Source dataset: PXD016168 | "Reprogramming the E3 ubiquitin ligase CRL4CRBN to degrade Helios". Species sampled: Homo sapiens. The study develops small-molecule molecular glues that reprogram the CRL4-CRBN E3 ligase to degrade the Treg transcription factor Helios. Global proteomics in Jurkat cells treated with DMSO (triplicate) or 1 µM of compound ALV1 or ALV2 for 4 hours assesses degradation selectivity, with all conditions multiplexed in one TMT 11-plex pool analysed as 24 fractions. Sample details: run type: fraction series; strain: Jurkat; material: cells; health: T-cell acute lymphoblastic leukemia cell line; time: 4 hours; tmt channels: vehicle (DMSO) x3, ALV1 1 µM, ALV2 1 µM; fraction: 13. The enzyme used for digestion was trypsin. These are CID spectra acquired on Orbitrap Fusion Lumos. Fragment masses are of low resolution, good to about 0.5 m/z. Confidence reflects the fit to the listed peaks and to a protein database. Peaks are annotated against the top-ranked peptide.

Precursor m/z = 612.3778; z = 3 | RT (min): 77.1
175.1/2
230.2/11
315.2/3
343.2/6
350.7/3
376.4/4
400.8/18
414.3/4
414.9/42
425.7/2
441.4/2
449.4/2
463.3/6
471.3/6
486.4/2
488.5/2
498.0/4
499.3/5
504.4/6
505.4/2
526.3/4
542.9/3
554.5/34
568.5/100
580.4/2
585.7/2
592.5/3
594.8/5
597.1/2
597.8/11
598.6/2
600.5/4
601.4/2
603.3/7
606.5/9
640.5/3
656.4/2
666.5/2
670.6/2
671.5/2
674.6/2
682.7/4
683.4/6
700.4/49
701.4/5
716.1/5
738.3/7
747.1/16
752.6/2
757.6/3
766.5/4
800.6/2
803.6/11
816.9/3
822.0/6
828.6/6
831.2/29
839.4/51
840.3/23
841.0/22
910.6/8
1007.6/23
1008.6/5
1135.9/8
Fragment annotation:
175.1  y1
315.2  a1
343.2  b1
350.7  y6++
414.9  b3++
471.3  b2
504.4  y9++
568.5  b6++
603.3  y5
606.5  precursor-H2O+++
700.4  y6
701.4  y6 isotope
716.1  b9++
747.1  y11++
757.6  b10-H2O++
766.5  b10++
822.0  b11-H2O++
828.6  b3
831.2  b11++
910.6  y8
1007.6  y9
1008.6  y9 isotope
1135.9  b6
Shortlist: {"[+229.1629]-IQK[+229.1629]PPLPPTTER": 0.99}
Cleavages seen: 9 of 11
Source protein: Lymphocyte cytosolic protein 2 (LCP2, Q13094)
Protein positions: 282-293
Taxon: Homo sapiens